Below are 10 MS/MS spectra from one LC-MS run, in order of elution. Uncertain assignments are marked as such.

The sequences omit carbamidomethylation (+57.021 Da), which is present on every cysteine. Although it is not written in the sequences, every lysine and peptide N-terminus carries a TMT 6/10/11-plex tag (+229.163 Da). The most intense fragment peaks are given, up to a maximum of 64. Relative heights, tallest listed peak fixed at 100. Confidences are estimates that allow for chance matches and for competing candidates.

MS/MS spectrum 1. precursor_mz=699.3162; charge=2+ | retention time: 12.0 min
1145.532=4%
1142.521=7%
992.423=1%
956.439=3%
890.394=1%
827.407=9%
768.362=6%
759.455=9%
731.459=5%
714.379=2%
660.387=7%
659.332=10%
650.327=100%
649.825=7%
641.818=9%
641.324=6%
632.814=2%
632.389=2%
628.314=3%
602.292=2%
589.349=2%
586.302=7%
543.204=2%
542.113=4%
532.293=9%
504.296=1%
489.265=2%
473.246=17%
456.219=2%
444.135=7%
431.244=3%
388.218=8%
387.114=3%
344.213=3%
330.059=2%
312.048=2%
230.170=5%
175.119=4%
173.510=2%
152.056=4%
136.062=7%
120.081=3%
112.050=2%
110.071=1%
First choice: NSTPS[+79.9663]EPGSGR
Posterior probability: 98%
Error: -0.6 ppm
Bonds covered: 6 of 10
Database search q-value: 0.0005
Labelled peaks: y1 (175.119), y5 (473.246), y6 (602.292), b1 (344.213), b2 (431.244), b3 (532.293), y5-NH3 (456.219), y8-H3PO4 (768.362), y10-H3PO4 (956.439), b6-H3PO4 (827.407), a3 (504.296), p-H3PO4^2 (650.327), tag ion (230.170)

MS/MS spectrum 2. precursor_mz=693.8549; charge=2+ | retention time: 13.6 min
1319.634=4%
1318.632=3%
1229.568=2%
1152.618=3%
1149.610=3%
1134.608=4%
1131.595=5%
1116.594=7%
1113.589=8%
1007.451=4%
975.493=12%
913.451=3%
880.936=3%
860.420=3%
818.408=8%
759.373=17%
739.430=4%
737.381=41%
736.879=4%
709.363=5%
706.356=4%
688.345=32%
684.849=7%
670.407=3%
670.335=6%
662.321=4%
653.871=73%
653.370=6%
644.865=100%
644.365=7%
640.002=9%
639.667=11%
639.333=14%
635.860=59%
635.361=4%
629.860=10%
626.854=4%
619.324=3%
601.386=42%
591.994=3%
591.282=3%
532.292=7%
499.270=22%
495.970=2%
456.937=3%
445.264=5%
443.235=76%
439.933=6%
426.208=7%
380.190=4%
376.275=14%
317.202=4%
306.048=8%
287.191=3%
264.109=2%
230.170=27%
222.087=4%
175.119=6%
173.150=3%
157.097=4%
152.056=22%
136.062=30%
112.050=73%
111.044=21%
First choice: SQSSS[+79.9663]PQK
Posterior probability: 98%
Error: -0.4 ppm
Bonds covered: 6 of 7
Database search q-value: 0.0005
Labelled peaks: y1 (376.275), y3 (601.386), b1 (317.202), b2 (445.264), b3 (532.292), b4 (619.324), y4-H3PO4 (670.407), b5-H3PO4 (688.345), b7-H3PO4 (913.451), p-H3PO4^2 (644.865), p-H2O^2 (684.849), tag ion (230.170)

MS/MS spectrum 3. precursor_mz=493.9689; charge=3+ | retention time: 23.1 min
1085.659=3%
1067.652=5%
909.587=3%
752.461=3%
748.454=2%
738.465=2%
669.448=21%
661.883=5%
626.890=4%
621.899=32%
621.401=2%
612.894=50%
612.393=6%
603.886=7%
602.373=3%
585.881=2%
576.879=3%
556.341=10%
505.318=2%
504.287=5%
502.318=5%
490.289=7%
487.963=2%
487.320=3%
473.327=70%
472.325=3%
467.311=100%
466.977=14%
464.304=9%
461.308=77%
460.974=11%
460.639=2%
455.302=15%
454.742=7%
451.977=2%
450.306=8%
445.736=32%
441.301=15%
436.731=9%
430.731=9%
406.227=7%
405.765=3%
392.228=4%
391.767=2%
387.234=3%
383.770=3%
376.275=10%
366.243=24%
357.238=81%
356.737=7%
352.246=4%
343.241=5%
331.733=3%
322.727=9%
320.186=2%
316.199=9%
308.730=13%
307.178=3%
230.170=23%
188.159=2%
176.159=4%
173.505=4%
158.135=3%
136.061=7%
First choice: GKS[+79.9663]PVPK
Posterior probability: 99%
Error: +1.2 ppm
Bonds covered: 4 of 6
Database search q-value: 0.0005
Labelled peaks: y1 (376.275), y2 (473.327), y4 (669.448), b2^2 (322.727), b3^2 (406.227), b5^2 (504.287), y5-H3PO4 (738.465), b3-H3PO4^2 (357.238), b4-H3PO4^2 (405.765), b5-H3PO4 (909.587), b5-H3PO4^2 (455.302), p-H3PO4^3 (461.308), p-H2O^3 (487.963), tag ion (230.170)

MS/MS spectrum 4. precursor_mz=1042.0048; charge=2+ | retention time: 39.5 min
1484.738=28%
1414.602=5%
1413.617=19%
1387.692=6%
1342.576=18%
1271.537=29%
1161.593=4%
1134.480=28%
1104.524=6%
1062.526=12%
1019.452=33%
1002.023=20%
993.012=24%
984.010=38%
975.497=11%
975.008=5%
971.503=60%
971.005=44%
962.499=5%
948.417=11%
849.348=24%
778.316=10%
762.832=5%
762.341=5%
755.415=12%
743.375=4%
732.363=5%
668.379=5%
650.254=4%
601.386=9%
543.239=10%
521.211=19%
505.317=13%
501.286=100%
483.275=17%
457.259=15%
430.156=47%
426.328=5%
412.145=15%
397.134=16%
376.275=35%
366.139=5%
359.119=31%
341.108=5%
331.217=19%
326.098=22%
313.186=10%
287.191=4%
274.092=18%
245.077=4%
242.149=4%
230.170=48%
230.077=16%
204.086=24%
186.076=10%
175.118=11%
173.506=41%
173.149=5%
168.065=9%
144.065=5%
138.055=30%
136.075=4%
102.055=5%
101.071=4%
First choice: TTS[+79.9663]PPEVSGYSYEK
Posterior probability: 95%
Other candidates: TT[+79.9663]SPPEVSGYSYEK, 5%
The peaks do not settle the modification site.
Error: -0.7 ppm
Bonds covered: 10 of 13
Labelled peaks (first sequence): y1 (376.275), y2 (505.317), y3 (668.379), y4 (755.415), y6 (975.497), y7 (1062.526), y8 (1161.593), y10 (1387.692), y11 (1484.738), b1 (331.217), b3-H3PO4 (501.286), p-H3PO4^2 (993.012), immonium E (102.055), immonium Y (136.075), tag ion (230.170)

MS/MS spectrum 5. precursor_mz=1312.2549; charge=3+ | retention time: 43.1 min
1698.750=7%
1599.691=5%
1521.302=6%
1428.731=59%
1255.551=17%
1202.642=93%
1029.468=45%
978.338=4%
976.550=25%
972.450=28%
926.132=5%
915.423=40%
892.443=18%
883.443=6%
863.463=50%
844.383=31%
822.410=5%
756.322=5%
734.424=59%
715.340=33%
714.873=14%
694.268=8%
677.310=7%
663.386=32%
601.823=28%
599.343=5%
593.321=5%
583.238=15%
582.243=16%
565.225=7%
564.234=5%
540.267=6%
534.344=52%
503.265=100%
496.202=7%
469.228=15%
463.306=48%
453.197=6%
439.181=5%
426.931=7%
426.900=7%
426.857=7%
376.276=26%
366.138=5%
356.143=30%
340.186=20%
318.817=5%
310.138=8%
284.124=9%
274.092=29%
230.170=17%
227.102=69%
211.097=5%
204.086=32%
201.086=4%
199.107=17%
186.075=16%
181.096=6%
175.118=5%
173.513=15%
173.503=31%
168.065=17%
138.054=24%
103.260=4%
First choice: ASDPDEAGGPEGSEAVQSGT[+79.9663]PEEPEPELEAEASK
Posterior probability: 55%
Other candidates: ASDPDEAGGPEGSEAVQS[+79.9663]GTPEEPEPELEAEASK, 40%
The peaks do not settle the modification site.
Labelled peaks (first sequence): y1 (376.276), y2 (463.306), y3 (534.344), y4 (663.386), y5 (734.424), y6 (863.463), y7 (976.550), y9 (1202.642), y9^2 (601.823), y11 (1428.731), y11^2 (714.873), y14^2 (892.443), b3 (503.265), b5 (715.340), b6 (844.383), b7 (915.423), b8 (972.450), b9 (1029.468), b11 (1255.551), b15 (1599.691), b16 (1698.750), y14-H2O^2 (883.443), internal PE-CO (199.107), internal EA (201.086), internal PE (227.102), internal GPE (284.124), internal PEL (340.186), internal PEE (356.143), internal PEEP (453.197), internal EPEL (469.228), internal PELEA (540.267), internal PEEPE (582.243), tag ion (230.170)

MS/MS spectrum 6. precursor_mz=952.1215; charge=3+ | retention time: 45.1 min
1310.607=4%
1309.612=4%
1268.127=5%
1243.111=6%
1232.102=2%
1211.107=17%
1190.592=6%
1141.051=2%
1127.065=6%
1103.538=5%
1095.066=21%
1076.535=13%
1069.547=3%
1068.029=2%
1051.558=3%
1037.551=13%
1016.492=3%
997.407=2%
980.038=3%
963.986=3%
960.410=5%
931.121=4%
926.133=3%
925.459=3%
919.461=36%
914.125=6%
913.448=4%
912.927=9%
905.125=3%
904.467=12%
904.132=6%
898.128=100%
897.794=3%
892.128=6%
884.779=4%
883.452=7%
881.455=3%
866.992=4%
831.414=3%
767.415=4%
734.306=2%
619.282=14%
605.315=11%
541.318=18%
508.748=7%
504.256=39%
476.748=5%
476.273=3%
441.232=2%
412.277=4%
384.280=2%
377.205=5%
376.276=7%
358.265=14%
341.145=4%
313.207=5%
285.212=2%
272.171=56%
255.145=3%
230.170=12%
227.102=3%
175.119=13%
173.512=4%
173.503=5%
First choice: M[+15.9949]VEPENAVTITPLRPEDDYS[+79.9663]PR
Posterior probability: 99%
Error: -1.1 ppm
Bonds covered: 9 of 21
Labelled peaks: y1 (175.119), y2 (272.171), b1 (377.205), b2 (476.273), b3 (605.315), b5 (831.414), b7 (1016.492), b17^2 (1069.547), b18^2 (1127.065), y2-NH3 (255.145), y4-H3PO4 (504.256), y5-H3PO4 (619.282), y6-H3PO4 (734.306), y8-H3PO4 (960.410), y19-H3PO4^2 (1076.535), y20-H3PO4^2 (1141.051), y21-H3PO4^2 (1190.592), b2-CH4SO (412.277), b3-CH4SO (541.318), b5-CH4SO (767.415), b6-CH4SO (881.455), b8-CH4SO (1051.558), b20-H3PO4^2 (1243.111), p-H3PO4^3 (919.461), internal PEN (341.145), tag ion (230.170)

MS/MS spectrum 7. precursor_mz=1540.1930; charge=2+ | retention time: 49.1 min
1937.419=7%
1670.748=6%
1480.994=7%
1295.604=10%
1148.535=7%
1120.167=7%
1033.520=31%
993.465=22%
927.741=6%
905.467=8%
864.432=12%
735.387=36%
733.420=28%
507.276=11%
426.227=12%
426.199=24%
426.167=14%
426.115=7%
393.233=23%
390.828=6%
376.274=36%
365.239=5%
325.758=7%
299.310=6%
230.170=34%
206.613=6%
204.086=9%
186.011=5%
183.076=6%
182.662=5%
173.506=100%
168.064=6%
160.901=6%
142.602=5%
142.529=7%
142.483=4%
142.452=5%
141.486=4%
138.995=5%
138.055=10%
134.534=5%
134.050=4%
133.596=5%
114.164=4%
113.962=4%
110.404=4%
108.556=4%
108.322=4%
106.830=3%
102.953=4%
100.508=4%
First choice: YNLDEETTSAGSGDDFDQGDNGWK
Posterior probability: 90%
Error: -0.6 ppm
Bonds covered: 11 of 23
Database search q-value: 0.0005
Labelled peaks: y1 (376.274), y4 (733.420), y6 (905.467), y7 (1033.520), y8 (1148.535), y9 (1295.604), b1 (393.233), b2 (507.276), b4 (735.387), b5 (864.432), b6 (993.465), a1 (365.239), tag ion (230.170)

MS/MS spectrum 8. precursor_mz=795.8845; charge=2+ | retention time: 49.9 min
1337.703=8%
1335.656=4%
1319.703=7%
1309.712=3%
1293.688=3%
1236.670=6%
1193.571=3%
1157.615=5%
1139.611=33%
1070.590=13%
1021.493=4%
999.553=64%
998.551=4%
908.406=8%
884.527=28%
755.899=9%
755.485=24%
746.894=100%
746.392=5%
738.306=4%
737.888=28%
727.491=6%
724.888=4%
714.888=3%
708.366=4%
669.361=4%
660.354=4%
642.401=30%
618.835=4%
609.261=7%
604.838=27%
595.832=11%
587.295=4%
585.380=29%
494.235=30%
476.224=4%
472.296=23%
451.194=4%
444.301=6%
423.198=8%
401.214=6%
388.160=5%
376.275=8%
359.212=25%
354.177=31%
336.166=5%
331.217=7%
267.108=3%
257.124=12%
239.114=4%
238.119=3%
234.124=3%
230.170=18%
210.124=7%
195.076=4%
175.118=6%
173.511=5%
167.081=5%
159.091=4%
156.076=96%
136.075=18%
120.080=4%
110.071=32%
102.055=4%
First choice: ELLGLEDAS[+79.9663]PTH
Posterior probability: 99%
Error: +0.2 ppm
Bonds covered: 11 of 11
Labelled peaks: y1 (156.076), y2 (257.124), y3 (354.177), b1 (359.212), b2 (472.296), b3 (585.380), b4 (642.401), b5 (755.485), b6 (884.527), b7 (999.553), b8 (1070.590), y2-H2O (239.114), y3-H2O (336.166), y4-H3PO4 (423.198), y5-H3PO4 (494.235), y6-H3PO4 (609.261), y7-H3PO4 (738.306), y9-H3PO4 (908.406), y10-H3PO4 (1021.493), b9-H3PO4 (1139.611), b10-H3PO4 (1236.670), b11-H3PO4 (1337.703), a1 (331.217), a2 (444.301), a5 (727.491), p-H3PO4^2 (746.894), immonium E (102.055), immonium H (110.071), tag ion (230.170)

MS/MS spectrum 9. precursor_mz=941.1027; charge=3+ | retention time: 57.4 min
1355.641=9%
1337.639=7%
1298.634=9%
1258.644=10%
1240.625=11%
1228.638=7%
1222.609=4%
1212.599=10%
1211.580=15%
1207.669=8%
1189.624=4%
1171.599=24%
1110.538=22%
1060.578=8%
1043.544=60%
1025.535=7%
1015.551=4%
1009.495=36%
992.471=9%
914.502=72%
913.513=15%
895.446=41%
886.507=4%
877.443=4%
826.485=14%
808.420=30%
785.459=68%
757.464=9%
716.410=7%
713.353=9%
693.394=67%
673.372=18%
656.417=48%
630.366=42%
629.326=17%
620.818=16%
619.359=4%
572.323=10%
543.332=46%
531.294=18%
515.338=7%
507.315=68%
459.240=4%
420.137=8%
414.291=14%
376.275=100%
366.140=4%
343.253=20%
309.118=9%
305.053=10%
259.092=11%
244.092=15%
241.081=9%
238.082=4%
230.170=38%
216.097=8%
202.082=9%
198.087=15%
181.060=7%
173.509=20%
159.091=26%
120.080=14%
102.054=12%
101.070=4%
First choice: IAELEEEQS[+79.9663]QGSTTNSDWMK
Posterior probability: 98%
Error: -2.4 ppm
Bonds covered: 17 of 19
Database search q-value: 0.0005
Labelled peaks: y1 (376.275), y2 (507.315), y3 (693.394), y4 (808.420), y5 (895.446), y6 (1009.495), y7 (1110.538), y8 (1211.580), y10 (1355.641), b1 (343.253), b2 (414.291), b3 (543.332), b4 (656.417), b5 (785.459), b6 (914.502), b7 (1043.544), b8 (1171.599), y5-H2O (877.443), y6-NH3 (992.471), y10-H2O (1337.639), b7-H2O (1025.535), b9-H3PO4 (1240.625), a3 (515.338), a5 (757.464), a6 (886.507), a7 (1015.551), internal TN-H2O (198.087), internal NS (202.082), internal TN (216.097), internal EE-H2O (241.081), internal EE (259.092), immonium Q (101.070), immonium E (102.054), immonium W (159.091), tag ion (230.170)

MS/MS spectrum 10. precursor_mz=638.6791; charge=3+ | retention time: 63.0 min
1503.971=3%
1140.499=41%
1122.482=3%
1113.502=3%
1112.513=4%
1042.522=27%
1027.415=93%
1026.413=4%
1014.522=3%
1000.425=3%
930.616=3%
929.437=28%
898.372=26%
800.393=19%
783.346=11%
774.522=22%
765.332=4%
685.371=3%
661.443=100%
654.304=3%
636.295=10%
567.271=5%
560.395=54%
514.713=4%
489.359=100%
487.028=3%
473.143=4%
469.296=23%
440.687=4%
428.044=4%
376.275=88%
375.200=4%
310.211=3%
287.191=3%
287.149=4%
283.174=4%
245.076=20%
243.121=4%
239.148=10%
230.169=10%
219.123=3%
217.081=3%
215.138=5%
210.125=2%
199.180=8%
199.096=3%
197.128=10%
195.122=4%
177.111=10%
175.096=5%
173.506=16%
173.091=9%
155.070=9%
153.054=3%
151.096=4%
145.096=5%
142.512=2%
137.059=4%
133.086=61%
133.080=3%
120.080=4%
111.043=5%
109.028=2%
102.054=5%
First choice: GS[+79.9663]ISEDELITAIK
Posterior probability: 99%
Error: -0.5 ppm
Bonds covered: 11 of 12
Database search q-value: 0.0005
Labelled peaks: y1 (376.275), y2 (489.359), y3 (560.395), y4 (661.443), y5 (774.522), b1 (287.191), b3 (567.271), b4 (654.304), b5 (783.346), b6 (898.372), b7 (1027.415), b8 (1140.499), b3-H3PO4 (469.296), b4-H2O (636.295), b5-H3PO4 (685.371), b5-H2O (765.332), b6-H3PO4 (800.393), b7-H3PO4 (929.437), b8-H3PO4 (1042.522), b8-H2O (1122.482), internal TA-CO (145.096), internal TA (173.091), internal IT-H2O (197.128), internal IT (215.138), internal SE (217.081), internal ED (245.076), immonium E (102.054), tag ion (230.169)

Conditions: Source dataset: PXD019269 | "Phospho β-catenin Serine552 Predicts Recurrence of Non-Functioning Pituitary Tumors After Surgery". Biological source: Homo sapiens. SDS lysis of frozen tumour tissue, pooling per subgroup, trypsin digestion, TMT 4-plex labelling, basic pH RP fractionation into 12 fractions, TiO2 phosphopeptide enrichment; nanoLC-MS/MS on Orbitrap Fusion/Velos, HCD, data-dependent. Recorded for this sample: material: pituitary tumour tissue; clinical group: non-functioning pituitary tumour; extract: TiO2 phosphopeptide enrichment; tmt channels: non-invasive/non-recurrent (126), invasive (127, 129), recurrent (130); fraction: bRPLC fraction 12. Proteins were proteolysed with trypsin. Tandem mass spectra were obtained by HCD.